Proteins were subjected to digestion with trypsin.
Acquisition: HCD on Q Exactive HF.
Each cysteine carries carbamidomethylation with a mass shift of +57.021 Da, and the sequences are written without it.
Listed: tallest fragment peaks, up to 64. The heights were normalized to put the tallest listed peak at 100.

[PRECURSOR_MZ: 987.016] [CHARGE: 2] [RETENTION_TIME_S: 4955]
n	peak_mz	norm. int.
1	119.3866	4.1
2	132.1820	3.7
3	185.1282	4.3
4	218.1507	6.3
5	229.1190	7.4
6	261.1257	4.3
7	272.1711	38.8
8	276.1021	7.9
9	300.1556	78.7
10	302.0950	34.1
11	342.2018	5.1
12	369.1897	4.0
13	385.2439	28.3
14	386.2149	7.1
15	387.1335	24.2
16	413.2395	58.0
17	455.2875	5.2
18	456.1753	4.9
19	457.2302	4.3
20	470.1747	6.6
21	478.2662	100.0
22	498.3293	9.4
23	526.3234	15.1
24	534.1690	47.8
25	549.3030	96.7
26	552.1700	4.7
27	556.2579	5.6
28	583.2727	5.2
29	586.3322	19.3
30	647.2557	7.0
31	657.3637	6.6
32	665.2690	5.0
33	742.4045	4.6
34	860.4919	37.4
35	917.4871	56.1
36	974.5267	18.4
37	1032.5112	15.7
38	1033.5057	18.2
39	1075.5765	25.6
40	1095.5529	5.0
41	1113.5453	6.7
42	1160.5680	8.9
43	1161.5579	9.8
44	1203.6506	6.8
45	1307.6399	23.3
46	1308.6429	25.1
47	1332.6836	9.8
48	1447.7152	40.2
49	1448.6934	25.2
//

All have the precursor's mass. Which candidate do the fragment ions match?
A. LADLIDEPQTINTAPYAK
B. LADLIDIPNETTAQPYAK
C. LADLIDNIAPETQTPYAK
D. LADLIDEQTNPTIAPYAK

D fits best. Matched b and y ions per candidate: 10 for A, 8 for B, 8 for C and 14 for D.

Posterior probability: 99%
Ion assignments: b2 185.1282; y2 218.1507; DL internal 229.1190; PY internal 261.1257; b3 300.1556; DLI internal 342.2018; a4 385.2439; b4 413.2395; DLID internal 457.2302; y4 478.2662; a5 498.3293; b5 526.3234; y5 549.3030; y8 860.4919; y9 974.5267; y10 1075.5765; b10 1113.5453; y11 1203.6506; y12 1332.6836; y13 1447.7152
Probably co-isolated: EM(+15.99)QM(+15.99)IFQDPYASLNPR (2+), giving y2 272.1711; y3 386.2149; y5 586.3322; y6 657.3637; y8 917.4871; y9 1032.5112; y10 1160.5680; y11 1307.6399